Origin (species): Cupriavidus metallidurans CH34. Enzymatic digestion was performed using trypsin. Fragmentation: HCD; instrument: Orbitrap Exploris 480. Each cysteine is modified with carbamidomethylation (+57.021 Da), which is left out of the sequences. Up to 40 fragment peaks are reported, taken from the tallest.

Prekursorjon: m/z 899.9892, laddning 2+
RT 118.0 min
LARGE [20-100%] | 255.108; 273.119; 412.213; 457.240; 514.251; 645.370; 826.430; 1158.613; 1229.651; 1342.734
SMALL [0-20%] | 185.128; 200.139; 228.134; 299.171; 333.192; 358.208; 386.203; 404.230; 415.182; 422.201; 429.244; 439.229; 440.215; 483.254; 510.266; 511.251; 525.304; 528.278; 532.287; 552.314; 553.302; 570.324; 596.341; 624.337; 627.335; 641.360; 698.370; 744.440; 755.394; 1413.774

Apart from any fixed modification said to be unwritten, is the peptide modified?
None.

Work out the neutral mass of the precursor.
A neutral mass of 1797.964 Da follows from (m/z − 1.00728) × 2.

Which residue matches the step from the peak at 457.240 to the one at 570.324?
Spacing 113.084 -> leucine or isoleucine (L/I), residue mass 113.084.

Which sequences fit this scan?
GTNLALAPSTEVLQAWK (prob. 0.99)

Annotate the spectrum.
y10 = 1158.613, y11 = 1229.651, b3 = 273.119, internal-PSTEV = 514.251, b5 = 457.240, y5 = 645.370, y12 = 1342.734, b3-H2O = 255.108, y4 = 532.287, internal-PSTE = 415.182, internal-NL = 228.134, b4 = 386.203, internal-NLA = 299.171, internal-PSTEVL = 627.335, b5-NH3 = 440.215, y13 = 1413.774, a4 = 358.208, b6 = 570.324, b7-NH3 = 624.337, a5 = 429.244, internal-NL-CO = 200.139, b5-H2O = 439.229, b7 = 641.360, y2 = 333.192, b6-NH3 = 553.302, y3 = 404.230, y6 = 744.440, b6-H2O = 552.314, internal-LA = 185.128

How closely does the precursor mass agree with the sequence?
The error is +0.7 ppm, given a calculated m/z of 899.9885.

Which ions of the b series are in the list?
b3, b4, b5, b6 and b7.

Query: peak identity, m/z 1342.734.
The ion y12 gives the peak at m/z 1342.734; it corresponds to the last 12 residues (LAPSTEVLQAWK), charge 1+.

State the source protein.
Glutamate/aspartate transport protein (ABC superfamily, peri_bind) high affinity periplasmic solute-binding protein (gltI, Q1LEI1), residues 280 to 296.